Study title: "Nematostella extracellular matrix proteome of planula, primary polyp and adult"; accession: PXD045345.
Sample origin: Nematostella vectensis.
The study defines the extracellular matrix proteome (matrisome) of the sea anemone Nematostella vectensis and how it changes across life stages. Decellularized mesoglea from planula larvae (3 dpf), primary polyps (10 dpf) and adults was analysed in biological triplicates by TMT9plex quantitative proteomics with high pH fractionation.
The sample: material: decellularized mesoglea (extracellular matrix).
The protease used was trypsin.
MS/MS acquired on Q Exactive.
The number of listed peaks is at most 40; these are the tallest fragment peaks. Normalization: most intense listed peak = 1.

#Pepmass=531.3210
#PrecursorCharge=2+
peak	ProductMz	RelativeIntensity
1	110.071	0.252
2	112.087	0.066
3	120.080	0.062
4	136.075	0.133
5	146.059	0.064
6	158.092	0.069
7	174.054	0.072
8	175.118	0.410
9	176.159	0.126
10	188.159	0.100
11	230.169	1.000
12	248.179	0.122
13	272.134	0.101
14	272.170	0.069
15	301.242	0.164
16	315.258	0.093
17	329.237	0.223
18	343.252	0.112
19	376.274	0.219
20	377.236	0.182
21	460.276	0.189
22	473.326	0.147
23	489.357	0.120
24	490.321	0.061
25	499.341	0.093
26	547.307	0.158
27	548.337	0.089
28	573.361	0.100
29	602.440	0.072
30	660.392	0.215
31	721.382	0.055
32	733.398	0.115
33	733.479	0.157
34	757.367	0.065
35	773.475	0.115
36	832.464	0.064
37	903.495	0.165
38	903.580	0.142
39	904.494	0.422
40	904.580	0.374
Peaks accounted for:
m/z 175.118: y1 +R
m/z 733.398: y6
m/z 329.237: b1 +[TMT6plex]-V
m/z 460.276: b2 +M
m/z 547.307: b3 +S
m/z 660.392: b4 +L
m/z 773.475: b5 +L
m/z 158.092: y1-NH3
m/z 272.134: y2-NH3
m/z 301.242: a1
m/z 112.087: imm R-NH3
m/z 230.169: whole tag
Potential peptides:
1) [TMT6plex]-VMSLLNR [0.99]
Monoisotopic mass: 1060.6266 Da
Precursor error: +0.8 ppm
Bonds covered: 6 of 6
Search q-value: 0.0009
Protein match: Protein MON2 homolog (NEMVEDRAFT_v1g175414, A7SXQ8)
Residues: 1509-1515
Species: Nematostella vectensis
Neutral mass: 1060.627 Da
Residues whose order the peaks leave open: none